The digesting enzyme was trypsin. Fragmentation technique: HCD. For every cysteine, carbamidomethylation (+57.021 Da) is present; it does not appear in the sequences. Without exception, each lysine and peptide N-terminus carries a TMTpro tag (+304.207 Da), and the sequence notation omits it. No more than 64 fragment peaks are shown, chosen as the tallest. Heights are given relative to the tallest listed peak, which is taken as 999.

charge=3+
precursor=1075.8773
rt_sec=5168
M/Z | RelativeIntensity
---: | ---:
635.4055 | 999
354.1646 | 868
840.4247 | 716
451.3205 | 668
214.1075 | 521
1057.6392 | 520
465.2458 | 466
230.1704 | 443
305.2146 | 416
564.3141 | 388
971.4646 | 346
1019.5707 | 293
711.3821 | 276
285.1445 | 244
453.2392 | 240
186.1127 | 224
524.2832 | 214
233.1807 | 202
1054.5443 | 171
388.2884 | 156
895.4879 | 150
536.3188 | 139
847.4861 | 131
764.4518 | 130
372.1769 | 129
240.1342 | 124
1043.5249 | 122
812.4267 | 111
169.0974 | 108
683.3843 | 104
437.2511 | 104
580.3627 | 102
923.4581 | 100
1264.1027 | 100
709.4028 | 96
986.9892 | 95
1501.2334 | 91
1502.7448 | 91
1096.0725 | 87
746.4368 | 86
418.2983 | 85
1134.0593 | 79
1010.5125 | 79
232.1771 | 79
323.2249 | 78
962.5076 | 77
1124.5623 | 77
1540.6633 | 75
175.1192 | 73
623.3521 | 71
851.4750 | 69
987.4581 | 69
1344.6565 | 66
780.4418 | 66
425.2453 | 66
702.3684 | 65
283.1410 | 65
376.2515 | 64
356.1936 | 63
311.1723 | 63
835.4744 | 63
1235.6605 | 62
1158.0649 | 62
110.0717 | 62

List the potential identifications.
CVFEM[Oxidation]PNENDKLNDMEPSK
How sure: fairly high, 95%

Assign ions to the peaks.
tag ion (305.2146), a1 (437.2511), y1 (451.3205), b1 (465.2458), a2 (536.3188), b2 (564.3141), y3 (635.4055), a3 (683.3843), b3 (711.3821), y4-H2O (746.4368), y4 (764.4518), a4 (812.4267), y9 2+ (835.4744), b4 (840.4247), y5 (895.4879), b5-CH4SO (923.4581), b5 (987.4581), y6 (1010.5125), p-CH4SO 3+ (1054.5443), y7 (1124.5623)

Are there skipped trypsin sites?
No cut occurred after K11, so the count is 1.

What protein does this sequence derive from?
Vesicle-associated membrane protein-associated protein A (VAPA, Q9P0L0, Homo sapiens), residues 128 to 146.